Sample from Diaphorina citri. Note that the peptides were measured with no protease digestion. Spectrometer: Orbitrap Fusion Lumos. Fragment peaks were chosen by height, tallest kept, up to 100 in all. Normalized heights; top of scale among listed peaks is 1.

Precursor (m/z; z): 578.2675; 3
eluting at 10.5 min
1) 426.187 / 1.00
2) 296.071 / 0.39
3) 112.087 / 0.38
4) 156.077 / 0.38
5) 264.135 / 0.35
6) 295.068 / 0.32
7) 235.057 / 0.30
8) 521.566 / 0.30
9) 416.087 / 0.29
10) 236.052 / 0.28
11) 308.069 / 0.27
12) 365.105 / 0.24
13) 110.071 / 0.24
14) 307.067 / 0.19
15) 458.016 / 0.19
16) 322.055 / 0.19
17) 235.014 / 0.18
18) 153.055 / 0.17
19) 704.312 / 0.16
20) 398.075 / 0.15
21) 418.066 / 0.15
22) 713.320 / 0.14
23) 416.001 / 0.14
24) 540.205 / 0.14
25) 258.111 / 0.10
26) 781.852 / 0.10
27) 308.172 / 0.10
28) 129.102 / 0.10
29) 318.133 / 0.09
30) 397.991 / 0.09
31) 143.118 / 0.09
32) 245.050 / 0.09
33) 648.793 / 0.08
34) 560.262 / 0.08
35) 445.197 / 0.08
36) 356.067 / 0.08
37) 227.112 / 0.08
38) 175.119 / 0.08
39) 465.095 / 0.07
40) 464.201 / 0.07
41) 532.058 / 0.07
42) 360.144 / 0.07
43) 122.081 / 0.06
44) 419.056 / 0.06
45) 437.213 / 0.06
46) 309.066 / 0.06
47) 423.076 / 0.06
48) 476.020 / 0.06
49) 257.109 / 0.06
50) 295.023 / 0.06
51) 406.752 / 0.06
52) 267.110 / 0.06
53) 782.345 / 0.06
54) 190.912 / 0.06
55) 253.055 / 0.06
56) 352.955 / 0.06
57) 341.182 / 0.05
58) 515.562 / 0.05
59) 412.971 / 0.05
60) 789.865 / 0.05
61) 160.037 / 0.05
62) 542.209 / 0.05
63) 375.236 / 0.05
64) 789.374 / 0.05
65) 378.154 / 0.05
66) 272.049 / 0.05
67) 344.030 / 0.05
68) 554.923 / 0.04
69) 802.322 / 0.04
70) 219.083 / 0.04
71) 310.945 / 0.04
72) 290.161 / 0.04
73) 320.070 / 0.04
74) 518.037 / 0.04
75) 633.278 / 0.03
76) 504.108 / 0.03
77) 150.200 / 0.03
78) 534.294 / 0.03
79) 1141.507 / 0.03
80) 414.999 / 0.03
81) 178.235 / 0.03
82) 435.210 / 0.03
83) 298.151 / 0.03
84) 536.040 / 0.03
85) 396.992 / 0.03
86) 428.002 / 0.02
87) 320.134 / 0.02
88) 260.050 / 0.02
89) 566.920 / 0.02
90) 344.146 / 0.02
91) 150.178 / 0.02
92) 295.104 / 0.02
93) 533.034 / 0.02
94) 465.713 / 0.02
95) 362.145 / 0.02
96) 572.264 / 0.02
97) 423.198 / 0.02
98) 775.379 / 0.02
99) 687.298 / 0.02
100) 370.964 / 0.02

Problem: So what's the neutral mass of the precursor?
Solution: Mass (neutral) 1731.781 Da, computed as (m/z − 1.00728) × 3.

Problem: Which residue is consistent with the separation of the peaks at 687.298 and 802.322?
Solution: The separation is 115.024, consistent with aspartate (D) at residue mass 115.027.

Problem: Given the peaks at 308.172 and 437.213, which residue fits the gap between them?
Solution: The gap is 129.041, which matches glutamate (E), residue mass 129.043.

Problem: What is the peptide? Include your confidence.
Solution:
#1 AVHEATGHKDHDHAAH | confident, 99%

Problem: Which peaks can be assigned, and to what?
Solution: {"immonium H": 110.071, "a2": 143.118, "y1": 156.077, "y2": 227.112, "b3-H2O": 290.161, "y3": 298.151, "b3": 308.172, "y6 2+": 344.146, "y4": 435.210, "b4": 437.213, "y8 2+": 465.713, "y14 3+": 521.566, "precursor-H2O 3+": 572.264, "y12 2+": 648.793, "y6": 687.298, "y13-H2O 2+": 704.312, "y13 2+": 713.320, "y14 2+": 781.852, "b15 2+": 789.374, "y7": 802.322}